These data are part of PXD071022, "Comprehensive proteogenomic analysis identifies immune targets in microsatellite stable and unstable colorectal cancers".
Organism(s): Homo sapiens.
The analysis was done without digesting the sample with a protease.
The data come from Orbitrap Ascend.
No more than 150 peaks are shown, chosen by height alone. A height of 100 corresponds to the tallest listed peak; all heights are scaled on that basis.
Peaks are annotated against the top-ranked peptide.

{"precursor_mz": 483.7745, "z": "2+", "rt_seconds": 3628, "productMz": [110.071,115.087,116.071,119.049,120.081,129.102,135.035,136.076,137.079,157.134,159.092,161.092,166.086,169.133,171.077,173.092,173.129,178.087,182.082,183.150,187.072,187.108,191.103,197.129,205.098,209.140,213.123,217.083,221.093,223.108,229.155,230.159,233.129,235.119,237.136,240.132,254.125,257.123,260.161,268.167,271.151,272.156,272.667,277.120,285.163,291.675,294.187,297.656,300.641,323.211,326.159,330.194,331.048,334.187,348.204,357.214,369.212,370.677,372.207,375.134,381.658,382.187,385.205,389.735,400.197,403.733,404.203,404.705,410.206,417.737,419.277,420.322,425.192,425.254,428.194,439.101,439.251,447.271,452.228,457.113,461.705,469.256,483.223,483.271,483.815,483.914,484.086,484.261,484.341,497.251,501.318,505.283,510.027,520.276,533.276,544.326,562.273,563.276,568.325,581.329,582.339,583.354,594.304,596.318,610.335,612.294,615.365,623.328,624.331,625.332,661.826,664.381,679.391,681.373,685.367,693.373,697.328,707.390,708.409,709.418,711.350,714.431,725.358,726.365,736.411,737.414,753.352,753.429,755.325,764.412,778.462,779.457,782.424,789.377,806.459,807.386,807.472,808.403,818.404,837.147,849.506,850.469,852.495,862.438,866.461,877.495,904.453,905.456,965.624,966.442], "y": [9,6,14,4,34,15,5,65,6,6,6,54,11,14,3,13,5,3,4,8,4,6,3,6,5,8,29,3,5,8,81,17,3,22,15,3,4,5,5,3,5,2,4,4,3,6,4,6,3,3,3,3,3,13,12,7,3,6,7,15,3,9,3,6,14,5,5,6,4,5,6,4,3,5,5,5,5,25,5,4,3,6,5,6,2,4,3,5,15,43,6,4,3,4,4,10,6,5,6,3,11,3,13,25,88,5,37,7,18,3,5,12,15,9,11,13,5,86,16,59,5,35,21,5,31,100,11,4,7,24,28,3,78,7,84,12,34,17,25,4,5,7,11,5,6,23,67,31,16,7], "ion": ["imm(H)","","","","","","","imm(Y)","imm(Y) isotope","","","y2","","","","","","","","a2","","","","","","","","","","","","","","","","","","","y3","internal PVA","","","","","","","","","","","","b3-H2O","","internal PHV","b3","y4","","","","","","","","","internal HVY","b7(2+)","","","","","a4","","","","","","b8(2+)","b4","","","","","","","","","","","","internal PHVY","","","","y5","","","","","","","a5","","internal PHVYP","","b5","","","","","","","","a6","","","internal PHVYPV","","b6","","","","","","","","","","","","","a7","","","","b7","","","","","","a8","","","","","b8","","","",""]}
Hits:
- IPHVYPVAA (very strong)
Modified residues: none | Chemical formula: C47H71N11O11 | Calculated mass: 965.5335 Da | Bond coverage: 6 of 8 | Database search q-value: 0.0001 | Source protein: Latent-transforming growth factor beta-binding protein 1 (LTBP1, Q14766) | Location: 544-552 | Species: Homo sapiens | Precursor neutral mass: 965.534 Da